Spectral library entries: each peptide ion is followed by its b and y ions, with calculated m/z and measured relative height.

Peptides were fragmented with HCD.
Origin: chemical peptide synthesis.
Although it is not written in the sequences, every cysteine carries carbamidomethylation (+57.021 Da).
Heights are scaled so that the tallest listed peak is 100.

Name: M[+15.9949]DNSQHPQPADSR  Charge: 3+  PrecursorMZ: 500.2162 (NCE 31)
(175.119) 21 y(1),
(262.151) 100 y(2),
(263.070) 5 b(2),
(273.138) 24 y(5)^2+,
(377.113) 3 b(3),
(377.178) 14 y(3),
(385.693) 15 y(7)^2+,
(413.661) 2 b(7)^2+,
(448.215) 5 y(4),
(454.223) 9 y(8)^2+,
(477.690) 2 b(8)^2+,
(526.217) 1 b(9)^2+,
(545.268) 61 y(5),
(561.768) 4 y(10)^2+,
(592.203) 2 b(5),
(618.789) 10 y(11)^2+,
(673.326) 5 y(6),
(676.303) 4 y(12)^2+,
(729.262) 2 b(6),
(770.379) 36 y(7),
(826.315) 1 b(7),
(907.438) 2 y(8)

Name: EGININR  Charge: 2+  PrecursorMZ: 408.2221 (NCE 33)
(175.119) 59 y(1),
(187.071) 12 b(2),
(258.648) 1 y(4)^2+,
(289.162) 43 y(2),
(300.155) 2 b(3),
(402.246) 42 y(3),
(516.289) 100 y(4),
(629.373) 10 y(5),
(686.394) 15 y(6)

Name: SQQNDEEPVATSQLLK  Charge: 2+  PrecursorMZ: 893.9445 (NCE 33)
(147.113) 16 y(1),
(216.098) 28 b(2),
(260.197) 10 y(2),
(344.156) 11 b(3),
(373.281) 8 y(3),
(458.199) 2 b(4),
(501.340) 6 y(4),
(573.226) 5 b(5),
(588.372) 17 y(5),
(689.419) 13 y(6),
(760.456) 30 y(7),
(956.578) 100 y(9),
(1085.620) 17 y(10),
(1214.663) 13 y(11),
(1329.690) 17 y(12),
(1443.733) 21 y(13)